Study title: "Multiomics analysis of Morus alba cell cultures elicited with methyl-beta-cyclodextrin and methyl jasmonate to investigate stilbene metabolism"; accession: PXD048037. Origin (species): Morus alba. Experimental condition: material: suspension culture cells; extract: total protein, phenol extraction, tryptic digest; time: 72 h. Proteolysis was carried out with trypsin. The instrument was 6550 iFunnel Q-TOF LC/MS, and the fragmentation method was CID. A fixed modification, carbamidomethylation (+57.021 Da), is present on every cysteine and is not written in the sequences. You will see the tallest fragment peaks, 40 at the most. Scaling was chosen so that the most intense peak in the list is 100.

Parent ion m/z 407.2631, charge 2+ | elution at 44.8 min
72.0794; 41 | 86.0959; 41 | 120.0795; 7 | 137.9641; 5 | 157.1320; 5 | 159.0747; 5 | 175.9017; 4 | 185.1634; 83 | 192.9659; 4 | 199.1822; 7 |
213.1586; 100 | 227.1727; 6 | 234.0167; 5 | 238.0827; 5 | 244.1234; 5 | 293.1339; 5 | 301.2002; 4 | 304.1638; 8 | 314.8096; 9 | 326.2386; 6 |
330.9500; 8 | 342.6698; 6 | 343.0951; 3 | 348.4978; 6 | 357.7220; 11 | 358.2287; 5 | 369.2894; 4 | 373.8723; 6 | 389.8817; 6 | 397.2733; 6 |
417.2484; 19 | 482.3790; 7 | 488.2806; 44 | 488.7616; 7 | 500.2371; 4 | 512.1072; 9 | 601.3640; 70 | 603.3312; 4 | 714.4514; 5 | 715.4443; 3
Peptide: VLIAIER [95%]
PTMs: none
Molecular formula: C37H68N10O10
Calculated mass: 812.5120 Da
Precursor mass error: -0.4 ppm
Explained intensity: 75%
Bonds covered: 5 of 6
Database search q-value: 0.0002
Precursor neutral mass: 812.512 Da
Order not fixed by the main ion series: E6-R7
Assigned peaks: 72.0794 is imm V, 86.0959 is imm L/I, 185.1634 is a2, 213.1586 is b2, 227.1727 is int(LI), 304.1638 is y2, 326.2386 is b3, 357.7220 is y6(2+), 397.2733 is b4, 417.2484 is y3, 488.2806 is y4, 601.3640 is y5, 714.4514 is y6